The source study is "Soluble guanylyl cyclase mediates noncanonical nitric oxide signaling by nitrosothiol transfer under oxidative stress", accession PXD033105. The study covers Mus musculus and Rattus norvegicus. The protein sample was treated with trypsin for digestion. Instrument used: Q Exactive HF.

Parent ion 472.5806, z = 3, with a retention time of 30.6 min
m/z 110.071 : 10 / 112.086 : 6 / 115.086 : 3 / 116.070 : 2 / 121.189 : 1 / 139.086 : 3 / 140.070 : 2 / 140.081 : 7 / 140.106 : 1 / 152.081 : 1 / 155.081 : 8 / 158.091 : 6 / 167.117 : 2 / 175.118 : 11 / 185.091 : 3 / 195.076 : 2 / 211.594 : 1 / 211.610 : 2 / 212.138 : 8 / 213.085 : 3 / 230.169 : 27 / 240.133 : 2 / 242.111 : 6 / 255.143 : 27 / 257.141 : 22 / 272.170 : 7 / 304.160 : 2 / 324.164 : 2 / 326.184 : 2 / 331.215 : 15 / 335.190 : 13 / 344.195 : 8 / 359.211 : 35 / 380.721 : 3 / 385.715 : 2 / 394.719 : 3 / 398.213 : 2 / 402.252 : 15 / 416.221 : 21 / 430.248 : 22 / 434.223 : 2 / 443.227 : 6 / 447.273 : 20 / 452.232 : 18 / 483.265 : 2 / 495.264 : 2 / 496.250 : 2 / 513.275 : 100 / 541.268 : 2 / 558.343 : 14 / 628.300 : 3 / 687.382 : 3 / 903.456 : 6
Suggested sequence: EAK(+229.16)ETDPGSPR (prob. 0.99)
Chemical formula: C56[13C]4H99N16[15N]O22; Precursor mass error: -3.9 ppm; Matched intensity: 66%; Bonds covered: 7 of 10; Observed mass: 1414.720 Da
Fragment annotation:
y1	175.118
y2	272.170
y4	416.221
y5	513.275
y5(2+)	257.141
y6	628.300
b3	558.343
b4	687.382
b4(2+)	344.195
b5(2+)	394.719
b6	903.456
b6(2+)	452.232
y1-NH3	158.091
y2-NH3	255.143
y4-H2O	398.213
y5-H2O	495.264
y5-NH3	496.250
b4-H2O(2+)	335.190
b5-H2O(2+)	385.715
b6-H2O(2+)	443.227
PG internal	155.081
SP internal	185.091
DP internal	213.085
PGS internal	242.111
immonium R-NH3	112.086
whole tag	230.169